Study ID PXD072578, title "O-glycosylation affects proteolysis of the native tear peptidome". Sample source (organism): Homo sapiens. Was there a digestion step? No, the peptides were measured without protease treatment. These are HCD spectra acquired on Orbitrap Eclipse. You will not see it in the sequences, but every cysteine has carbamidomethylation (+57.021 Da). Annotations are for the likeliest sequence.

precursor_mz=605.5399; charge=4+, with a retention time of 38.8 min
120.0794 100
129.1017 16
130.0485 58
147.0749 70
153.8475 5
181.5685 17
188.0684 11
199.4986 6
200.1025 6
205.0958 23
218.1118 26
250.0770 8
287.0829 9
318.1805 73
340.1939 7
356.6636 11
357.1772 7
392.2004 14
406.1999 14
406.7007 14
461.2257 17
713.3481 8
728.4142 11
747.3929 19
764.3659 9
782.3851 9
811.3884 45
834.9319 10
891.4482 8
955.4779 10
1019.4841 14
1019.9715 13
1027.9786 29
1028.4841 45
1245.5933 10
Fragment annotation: 147.0749 y1 +Q | 218.1118 y2 +A | 764.3659 y22^3 | 461.2257 b5 | 356.6636 b8^2 +HGG | 811.3884 b9 +V | 406.1999 b9^2 | 713.3481 b15^2 | 891.4482 b18^2 +IEN | 1027.9786 b21^2 +GSE | 130.0485 y1-NH3 | 200.1025 y2-H2O | 120.0794 b3-H2O^2 | 747.3929 b9-CH4SO | 1019.4841 b21-NH3^2 | 357.1772 int IEN | 406.7007 b9^2 M+1 | 1028.4841 b21^2 M+1
Peptide candidates:
  AGKGM[Oxidation]HGGVPGGKQFIENGSEFAQ	0.90
Modified residues: oxidation on M5; Mass error: -3.4 ppm; Cleavages seen: 9 of 23; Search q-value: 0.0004; Source protein: Extracellular glycoprotein lacritin (LACRT, Q9GZZ8); Precursor neutral mass: 2418.130 Da